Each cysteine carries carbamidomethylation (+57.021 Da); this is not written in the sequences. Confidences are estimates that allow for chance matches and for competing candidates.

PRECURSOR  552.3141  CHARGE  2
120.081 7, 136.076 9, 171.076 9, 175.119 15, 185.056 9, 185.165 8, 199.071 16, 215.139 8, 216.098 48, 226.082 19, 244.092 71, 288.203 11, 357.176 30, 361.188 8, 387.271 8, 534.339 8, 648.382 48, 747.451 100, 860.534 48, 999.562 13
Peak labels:
175.119  y_1
288.203  y_2
387.271  y_3
534.339  y_4
648.382  y_5
747.451  y_6
860.534  y_7
244.092  b_2
357.176  b_3
226.082  b_2-H2O
216.098  a_2
361.188  int(VNF)
120.081  imm F
Best candidate: NEIVNFVLR, confident, 99%
Elemental formula: C50H82N14O14; Theoretical neutral mass: 1102.6135 Da; Error: +0.1 ppm; Intensity explained: 85%; Cleavages seen: 7 of 8

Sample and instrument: Recorded for this sample: material: biological traces on historical clothing; extract: SDS-PAGE single band, trypsin digest. Digestion was done with trypsin. Tandem mass spectra were obtained on Orbitrap Astral.